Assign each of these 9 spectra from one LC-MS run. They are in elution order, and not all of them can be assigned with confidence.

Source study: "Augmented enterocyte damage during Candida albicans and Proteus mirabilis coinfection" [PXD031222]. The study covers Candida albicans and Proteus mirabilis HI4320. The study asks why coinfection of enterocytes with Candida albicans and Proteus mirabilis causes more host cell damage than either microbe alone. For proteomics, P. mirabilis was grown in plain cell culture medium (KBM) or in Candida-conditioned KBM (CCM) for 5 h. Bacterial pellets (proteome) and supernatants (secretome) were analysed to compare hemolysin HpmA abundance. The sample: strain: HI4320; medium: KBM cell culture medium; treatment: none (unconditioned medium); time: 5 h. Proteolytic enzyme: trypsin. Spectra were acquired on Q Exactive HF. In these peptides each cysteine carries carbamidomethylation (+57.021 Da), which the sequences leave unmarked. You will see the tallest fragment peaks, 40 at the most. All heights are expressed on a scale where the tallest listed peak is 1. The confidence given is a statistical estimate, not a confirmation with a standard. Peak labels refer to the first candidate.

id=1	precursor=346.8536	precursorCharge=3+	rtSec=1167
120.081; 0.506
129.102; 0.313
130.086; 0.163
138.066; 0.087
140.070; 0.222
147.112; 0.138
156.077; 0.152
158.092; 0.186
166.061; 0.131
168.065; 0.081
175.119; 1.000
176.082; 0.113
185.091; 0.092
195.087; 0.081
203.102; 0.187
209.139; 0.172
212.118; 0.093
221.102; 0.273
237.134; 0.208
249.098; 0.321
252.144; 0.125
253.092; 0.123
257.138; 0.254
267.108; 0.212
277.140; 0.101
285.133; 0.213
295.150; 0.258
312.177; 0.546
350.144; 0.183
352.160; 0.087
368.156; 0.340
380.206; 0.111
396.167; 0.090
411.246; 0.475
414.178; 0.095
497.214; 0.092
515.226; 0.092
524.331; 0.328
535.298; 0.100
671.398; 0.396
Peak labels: 175.119 = y_1, 312.177 = y_2, 411.246 = y_3, 524.331 = y_4, 671.398 = y_5, 368.156 = b_3, 515.226 = b_4, 158.092 = y_1-NH3, 295.150 = y_2-NH3, 350.144 = b_3-H2O, 497.214 = b_4-H2O, 203.102 = a_2, 209.139 = internal-VH-CO, 237.134 = internal-VH, 249.098 = internal-EH-H2O, 257.138 = internal-HF-CO, 267.108 = internal-EH, 285.133 = internal-HF, 396.167 = internal-EHF-H2O, 414.178 = internal-EHF, 120.081 = imm. F
Matches:
#1 TEHFIVHR | 99%

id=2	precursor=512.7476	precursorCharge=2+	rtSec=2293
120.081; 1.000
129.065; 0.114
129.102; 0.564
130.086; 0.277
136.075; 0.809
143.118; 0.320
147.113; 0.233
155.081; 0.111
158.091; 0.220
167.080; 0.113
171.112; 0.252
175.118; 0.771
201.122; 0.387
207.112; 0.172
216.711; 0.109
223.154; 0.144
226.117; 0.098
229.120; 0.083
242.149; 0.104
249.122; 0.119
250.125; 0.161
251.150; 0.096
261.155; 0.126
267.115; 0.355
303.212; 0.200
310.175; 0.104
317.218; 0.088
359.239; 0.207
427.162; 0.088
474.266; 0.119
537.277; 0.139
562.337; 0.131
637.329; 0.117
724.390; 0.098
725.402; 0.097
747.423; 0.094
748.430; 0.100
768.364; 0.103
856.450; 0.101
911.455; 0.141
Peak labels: 175.118 = y_1, 359.239 = y_3, 474.266 = y_4, 637.329 = y_5, 768.364 = y_6, 129.065 = b_2, 158.091 = y_1-NH3, 229.120 = y_4-NH3(2+), 136.075 = imm. Y
Matches:
#1 GAQMYDLAR | 99%

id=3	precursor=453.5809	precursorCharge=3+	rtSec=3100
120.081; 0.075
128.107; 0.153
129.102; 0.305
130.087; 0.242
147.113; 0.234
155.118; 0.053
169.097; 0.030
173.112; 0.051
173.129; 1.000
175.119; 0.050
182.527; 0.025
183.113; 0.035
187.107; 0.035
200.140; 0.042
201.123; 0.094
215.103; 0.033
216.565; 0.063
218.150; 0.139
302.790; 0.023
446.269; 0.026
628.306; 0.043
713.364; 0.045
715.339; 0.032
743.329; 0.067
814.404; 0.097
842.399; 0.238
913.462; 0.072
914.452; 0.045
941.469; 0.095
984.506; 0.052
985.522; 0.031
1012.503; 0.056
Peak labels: 147.113 = y_1, 218.150 = y_2, 201.123 = b_2, 129.102 = y_1-H2O, 130.087 = y_1-NH3, 200.140 = y_2-H2O, 183.113 = b_2-H2O, 173.129 = a_2, 187.107 = internal-VD-CO, 215.103 = internal-VD
Matches:
#1 TVVDNIRDEVAK | 90%

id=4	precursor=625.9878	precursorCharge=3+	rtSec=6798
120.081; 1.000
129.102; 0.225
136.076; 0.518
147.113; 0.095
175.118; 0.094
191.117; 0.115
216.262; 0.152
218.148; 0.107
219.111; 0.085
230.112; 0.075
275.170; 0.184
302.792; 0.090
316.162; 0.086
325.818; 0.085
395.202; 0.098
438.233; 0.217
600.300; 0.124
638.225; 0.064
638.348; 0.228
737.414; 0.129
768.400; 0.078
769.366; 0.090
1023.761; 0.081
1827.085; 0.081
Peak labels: 147.113 = y_1, 218.148 = y_2, 275.170 = y_3, 438.233 = y_4, 638.348 = y_6, 737.414 = y_7, 600.300 = b_5, 129.102 = y_1-H2O, 230.112 = internal-TQ, 120.081 = imm. F, 136.076 = imm. Y
Matches:
#1 KNIDEYTQFVSIYGAK | 90%

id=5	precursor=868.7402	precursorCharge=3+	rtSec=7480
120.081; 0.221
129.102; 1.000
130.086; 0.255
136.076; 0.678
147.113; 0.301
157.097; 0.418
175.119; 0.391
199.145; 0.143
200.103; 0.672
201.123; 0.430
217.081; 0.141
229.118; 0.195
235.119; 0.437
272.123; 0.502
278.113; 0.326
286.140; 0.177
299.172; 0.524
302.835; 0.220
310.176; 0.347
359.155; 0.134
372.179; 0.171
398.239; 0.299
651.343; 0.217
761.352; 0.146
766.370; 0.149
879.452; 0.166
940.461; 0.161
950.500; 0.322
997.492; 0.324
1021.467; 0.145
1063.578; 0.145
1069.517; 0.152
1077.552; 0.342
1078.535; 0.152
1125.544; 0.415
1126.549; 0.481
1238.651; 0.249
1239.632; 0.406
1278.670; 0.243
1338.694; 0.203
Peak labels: 147.113 = y_1, 310.176 = y_2, 1077.552 = y_9, 157.097 = b_2, 272.123 = b_3, 130.086 = y_1-NH3, 129.102 = a_2, 286.140 = internal-LDG, 372.179 = internal-PHH, 136.076 = imm. Y
Matches:
#1 GVDLDGIYYCPHHPDAIIEEYK | 60%

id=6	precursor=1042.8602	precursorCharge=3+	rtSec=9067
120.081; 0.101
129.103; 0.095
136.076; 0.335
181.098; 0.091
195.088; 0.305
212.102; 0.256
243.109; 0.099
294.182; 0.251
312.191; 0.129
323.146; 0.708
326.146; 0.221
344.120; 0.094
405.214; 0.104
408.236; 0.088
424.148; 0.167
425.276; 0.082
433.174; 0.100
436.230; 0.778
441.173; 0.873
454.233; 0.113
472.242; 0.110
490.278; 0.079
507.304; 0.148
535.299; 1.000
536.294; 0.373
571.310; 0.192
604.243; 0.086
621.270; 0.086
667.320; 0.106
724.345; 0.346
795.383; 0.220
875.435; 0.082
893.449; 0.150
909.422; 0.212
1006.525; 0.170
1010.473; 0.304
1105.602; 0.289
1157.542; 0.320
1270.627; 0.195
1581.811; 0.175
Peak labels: 294.182 = y_2, 667.320 = y_5, 724.345 = y_6, 795.383 = y_7, 909.422 = y_8, 1010.473 = y_9, 1157.542 = y_10, 1270.627 = y_11, 1581.811 = y_14, 195.088 = b_2, 323.146 = b_3, 436.230 = b_4, 535.299 = b_5, 893.449 = b_9, 1006.525 = b_10, 1105.602 = b_11, 129.103 = y_1-H2O, 405.214 = y_3-NH3, 875.435 = b_9-H2O, 408.236 = a_4, 507.304 = a_5, 212.102 = internal-PN, 243.109 = internal-NQ, 312.191 = internal-PTL, 326.146 = internal-PNN, 344.120 = internal-NND, 425.276 = internal-PTLL, 441.173 = internal-PNND, 472.242 = internal-PSSSL, 571.310 = internal-PSSSLV, 120.081 = imm. F
Matches:
#1 GHQIVPSSSLVPNNDPTLLFTNAGMNQFK | 99%

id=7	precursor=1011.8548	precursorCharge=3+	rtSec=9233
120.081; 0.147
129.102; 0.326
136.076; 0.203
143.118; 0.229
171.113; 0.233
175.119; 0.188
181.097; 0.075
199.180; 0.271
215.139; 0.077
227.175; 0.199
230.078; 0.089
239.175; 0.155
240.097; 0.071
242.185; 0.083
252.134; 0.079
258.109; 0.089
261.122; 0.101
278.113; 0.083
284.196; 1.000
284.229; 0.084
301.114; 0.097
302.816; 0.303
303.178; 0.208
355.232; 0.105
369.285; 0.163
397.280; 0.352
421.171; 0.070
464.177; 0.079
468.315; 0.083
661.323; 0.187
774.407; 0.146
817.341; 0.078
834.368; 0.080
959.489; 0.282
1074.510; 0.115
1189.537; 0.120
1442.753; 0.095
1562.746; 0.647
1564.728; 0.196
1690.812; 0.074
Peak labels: 175.119 = y_1, 303.178 = y_2, 661.323 = y_5, 774.407 = y_6, 959.489 = y_8, 1074.510 = y_9, 1189.537 = y_10, 1562.746 = y_13, 171.113 = b_2, 284.196 = b_3, 397.280 = b_4, 143.118 = a_2, 369.285 = a_4, 199.180 = internal-LI-CO, 215.139 = internal-LT, 227.175 = internal-LI, 230.078 = internal-DN, 240.097 = internal-EQ-H2O, 242.185 = internal-LK, 258.109 = internal-EQ, 261.122 = internal-PY, 278.113 = internal-NY, 301.114 = internal-ADN, 421.171 = internal-YEQ, 464.177 = internal-ADNY, 136.076 = imm. Y
Matches:
#1 GLILIADNYEQLKPYIDDNALTQEQR | 90%

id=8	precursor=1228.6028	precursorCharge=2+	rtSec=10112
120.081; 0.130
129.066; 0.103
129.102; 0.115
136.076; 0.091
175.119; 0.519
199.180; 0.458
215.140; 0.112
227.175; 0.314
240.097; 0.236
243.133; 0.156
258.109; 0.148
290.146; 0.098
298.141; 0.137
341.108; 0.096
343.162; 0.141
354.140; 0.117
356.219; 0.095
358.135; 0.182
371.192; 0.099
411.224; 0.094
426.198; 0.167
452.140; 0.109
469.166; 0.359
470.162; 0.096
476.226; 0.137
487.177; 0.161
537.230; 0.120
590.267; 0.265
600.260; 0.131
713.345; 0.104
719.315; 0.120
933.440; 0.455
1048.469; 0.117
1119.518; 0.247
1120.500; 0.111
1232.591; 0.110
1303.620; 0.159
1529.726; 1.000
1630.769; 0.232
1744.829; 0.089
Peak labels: 175.119 = y_1, 290.146 = y_2, 476.226 = y_3, 590.267 = y_4, 719.315 = y_5, 933.440 = y_7, 1048.469 = y_8, 1232.591 = y_10, 1303.620 = y_11, 1529.726 = y_13, 1630.769 = y_14, 227.175 = b_2, 356.219 = b_3, 713.345 = b_6, 199.180 = a_2, 215.140 = internal-LT, 240.097 = internal-EQ-H2O, 243.133 = internal-IE, 258.109 = internal-EQ, 298.141 = internal-PEA, 343.162 = internal-NDL, 358.135 = internal-QND, 371.192 = internal-IEQ, 411.224 = internal-PEAI, 487.177 = internal-EQND
Matches:
#1 IIEQNDLTPEAIADTLENWDR | 99%

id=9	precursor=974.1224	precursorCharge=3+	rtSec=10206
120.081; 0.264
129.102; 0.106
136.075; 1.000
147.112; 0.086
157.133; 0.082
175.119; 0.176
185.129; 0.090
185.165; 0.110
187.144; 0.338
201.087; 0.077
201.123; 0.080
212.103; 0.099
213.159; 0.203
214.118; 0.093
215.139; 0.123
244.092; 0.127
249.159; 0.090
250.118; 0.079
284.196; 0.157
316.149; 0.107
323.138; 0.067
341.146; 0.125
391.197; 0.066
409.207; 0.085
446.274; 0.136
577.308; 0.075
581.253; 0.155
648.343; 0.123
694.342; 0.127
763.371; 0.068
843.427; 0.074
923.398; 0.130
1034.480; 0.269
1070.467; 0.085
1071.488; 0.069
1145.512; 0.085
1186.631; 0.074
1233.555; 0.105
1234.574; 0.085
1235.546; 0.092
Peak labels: 147.112 = y_1, 409.207 = y_3, 581.253 = y_5, 694.342 = y_6, 1034.480 = y_9, 1233.555 = y_11, 215.139 = b_2, 129.102 = y_1-H2O, 391.197 = y_3-H2O, 1145.512 = y_10-NH3, 187.144 = a_2, 157.133 = internal-AL-CO, 185.129 = internal-AL, 185.165 = internal-LV-CO, 212.103 = internal-PN, 213.159 = internal-LV, 214.118 = internal-VN, 244.092 = internal-NE, 284.196 = internal-ALV, 341.146 = internal-PNE, 120.081 = imm. F, 136.075 = imm. Y
Matches:
#1 TIYDNEYDALVNYLAQPNELGDFDK | 90%